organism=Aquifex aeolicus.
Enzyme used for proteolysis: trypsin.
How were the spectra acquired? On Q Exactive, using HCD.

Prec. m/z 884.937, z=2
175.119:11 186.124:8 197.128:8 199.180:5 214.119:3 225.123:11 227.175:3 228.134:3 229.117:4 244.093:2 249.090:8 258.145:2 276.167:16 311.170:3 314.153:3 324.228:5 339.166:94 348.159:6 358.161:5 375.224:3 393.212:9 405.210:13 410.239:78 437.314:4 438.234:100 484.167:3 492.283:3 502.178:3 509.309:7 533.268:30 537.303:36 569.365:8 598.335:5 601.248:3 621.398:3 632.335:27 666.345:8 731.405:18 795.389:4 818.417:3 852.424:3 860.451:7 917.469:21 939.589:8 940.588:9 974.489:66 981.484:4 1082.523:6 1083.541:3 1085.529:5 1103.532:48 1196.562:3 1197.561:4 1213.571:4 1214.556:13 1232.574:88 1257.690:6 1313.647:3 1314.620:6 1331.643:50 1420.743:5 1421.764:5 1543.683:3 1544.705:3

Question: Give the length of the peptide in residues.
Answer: A total of 16 residues.

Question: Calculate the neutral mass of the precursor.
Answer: Applying (m/z − 1.00728) × 2 yields 1767.859 Da.

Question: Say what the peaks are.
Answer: 438.234 -> b(4) | 339.166 -> b(3) | 1232.574 -> y(11) | 410.239 -> a(4) | 974.489 -> y(9) | 1331.643 -> y(12) | 1103.532 -> y(10) | 537.303 -> b(5) | 533.268 -> y(4) | 632.335 -> y(5) | 917.469 -> y(8) | 731.405 -> y(6) | 276.167 -> y(2) | 405.210 -> y(3) | 1214.556 -> y(11)-H2O | 175.119 -> y(1) | 225.123 -> b(2) | 666.345 -> b(6) | 186.124 -> int. NV-CO | 197.128 -> a(2) | 509.309 -> a(5) | 860.451 -> y(7) | 1314.620 -> y(12)-NH3 | 1085.529 -> y(10)-H2O | 358.161 -> int. VEE | 229.117 -> int. VE | 795.389 -> b(7) | 214.119 -> int. NV | 311.170 -> a(3) | 228.134 -> int. IN | 244.093 -> int. EGG

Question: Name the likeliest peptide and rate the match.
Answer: (pyro)-QINVVEEGGEVVQETR (near certain, 99%)
Probable second peptide in the scan: LINDTMTYVDQLGMR [z=2] - 227.175 -> b(2) | 818.417 -> y(7) | 981.484 -> y(8) | 1082.523 -> y(9) | 1213.571 -> y(10) | 1543.683 -> y(13)